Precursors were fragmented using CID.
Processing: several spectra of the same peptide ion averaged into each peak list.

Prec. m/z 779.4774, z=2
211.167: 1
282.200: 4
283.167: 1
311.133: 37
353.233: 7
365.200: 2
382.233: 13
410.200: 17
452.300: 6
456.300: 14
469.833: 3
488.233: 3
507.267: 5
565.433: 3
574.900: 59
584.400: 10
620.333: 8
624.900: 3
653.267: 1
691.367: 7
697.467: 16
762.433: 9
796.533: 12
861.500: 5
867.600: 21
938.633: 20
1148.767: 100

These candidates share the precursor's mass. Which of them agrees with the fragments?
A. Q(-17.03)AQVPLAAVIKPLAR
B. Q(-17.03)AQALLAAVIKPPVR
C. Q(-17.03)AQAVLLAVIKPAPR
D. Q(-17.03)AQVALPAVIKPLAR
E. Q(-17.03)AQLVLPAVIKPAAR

A = Q(-17.03)AQVPLAAVIKPLAR.

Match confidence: 99%
Assigned peaks: y4 at 456.300; y5 +K at 584.400; y6 +I at 697.467; y7 +V at 796.533; y8 +A at 867.600; y9 +A at 938.633; y9++ at 469.833; y11 +PL at 1148.767; y11++ at 574.900; b3 +Q(-17.03)AQ at 311.133; b4 +V at 410.200; b5 +P at 507.267; b6 +L at 620.333; b7 +A at 691.367; b8 +A at 762.433; b9 +V at 861.500; internal PLAAV at 452.300